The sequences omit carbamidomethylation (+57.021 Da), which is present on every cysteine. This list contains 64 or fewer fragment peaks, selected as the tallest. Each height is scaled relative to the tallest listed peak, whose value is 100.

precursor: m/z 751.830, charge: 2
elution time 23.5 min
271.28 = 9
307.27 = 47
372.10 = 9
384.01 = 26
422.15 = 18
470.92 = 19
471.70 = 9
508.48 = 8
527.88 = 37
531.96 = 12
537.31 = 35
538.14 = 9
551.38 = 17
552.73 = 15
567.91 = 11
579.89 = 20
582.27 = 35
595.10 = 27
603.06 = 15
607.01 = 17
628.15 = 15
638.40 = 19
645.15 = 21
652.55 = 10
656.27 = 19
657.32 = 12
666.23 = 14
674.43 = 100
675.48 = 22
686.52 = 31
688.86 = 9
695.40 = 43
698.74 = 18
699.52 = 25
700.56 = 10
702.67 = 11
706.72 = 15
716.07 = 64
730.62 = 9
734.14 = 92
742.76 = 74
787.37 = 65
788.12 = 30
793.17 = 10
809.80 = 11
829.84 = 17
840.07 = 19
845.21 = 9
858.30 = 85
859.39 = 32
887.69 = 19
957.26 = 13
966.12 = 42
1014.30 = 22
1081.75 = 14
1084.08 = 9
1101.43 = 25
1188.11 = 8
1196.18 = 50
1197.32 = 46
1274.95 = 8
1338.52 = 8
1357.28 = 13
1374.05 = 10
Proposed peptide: [Acetyl]-ANSSSGVAIHDDCK
Assignment confidence: 99%
Lower-ranked matches: n/a
Chemical formula: C59H95N19O25S
Theoretical neutral mass: 1501.6467 Da
Matched intensity: 49%
Precursor neutral mass: 1501.645 Da
Explained peaks:
271.28 = 9 "unknown"
307.27 = 47 "y2+"
372.10 = 9 "unknown"
384.01 = 26 "b4-H2O+"
422.15 = 18 "y3+"
470.92 = 19 "unknown"
471.70 = 9 "unknown"
508.48 = 8 "unknown"
527.88 = 37 "unknown"
531.96 = 12 "unknown"
537.31 = 35 "y4+"
538.14 = 9 "y4+ isotope"
551.38 = 17 "y10++"
552.73 = 15 "unknown"
567.91 = 11 "unknown"
579.89 = 20 "unknown"
582.27 = 35 "unknown"
595.10 = 27 "unknown"
603.06 = 15 "unknown"
607.01 = 17 "unknown"
628.15 = 15 "b7-NH3+"
638.40 = 19 "y12++"
645.15 = 21 "b7+"
652.55 = 10 "unknown"
656.27 = 19 "y5-H2O+"
657.32 = 12 "unknown"
666.23 = 14 "unknown"
674.43 = 100 "y5+"
675.48 = 22 "y5+ isotope"
686.52 = 31 "unknown"
688.86 = 9 "unknown"
695.40 = 43 "y13++"
698.74 = 18 "unknown"
699.52 = 25 "unknown"
700.56 = 10 "unknown"
702.67 = 11 "unknown"
706.72 = 15 "unknown"
716.07 = 64 "b8+"
730.62 = 9 "unknown"
734.14 = 92 "unknown"
742.76 = 74 "prec-H2O++"
787.37 = 65 "y6+"
788.12 = 30 "unknown"
793.17 = 10 "unknown"
809.80 = 11 "unknown"
829.84 = 17 "unknown"
840.07 = 19 "unknown"
845.21 = 9 "unknown"
858.30 = 85 "y7+"
859.39 = 32 "y7+ isotope"
887.69 = 19 "unknown"
957.26 = 13 "y8+"
966.12 = 42 "unknown"
1014.30 = 22 "y9+"
1081.75 = 14 "unknown"
1084.08 = 9 "unknown"
1101.43 = 25 "y10+"
1188.11 = 8 "unknown"
1196.18 = 50 "unknown"
1197.32 = 46 "unknown"
1274.95 = 8 "unknown"
1338.52 = 8 "b13-H2O+"
1357.28 = 13 "unknown"
1374.05 = 10 "unknown"

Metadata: Source organism: Oryza sativa. Tryptic digests of cultured rice cell proteins, optionally fractionated by SCX or IEF; nanoLC-MS/MS on an LTQ Orbitrap hybrid ion trap-orbitrap. The sample: material: undifferentiated cultured cells; extract: tryptic digest; fraction: SCX flow-through. Digestion of the proteins employed trypsin. The instrument in this experiment was LTQ Orbitrap; ions were fragmented by CID. Fragments were measured at unit resolution, so match them within 0.5 m/z.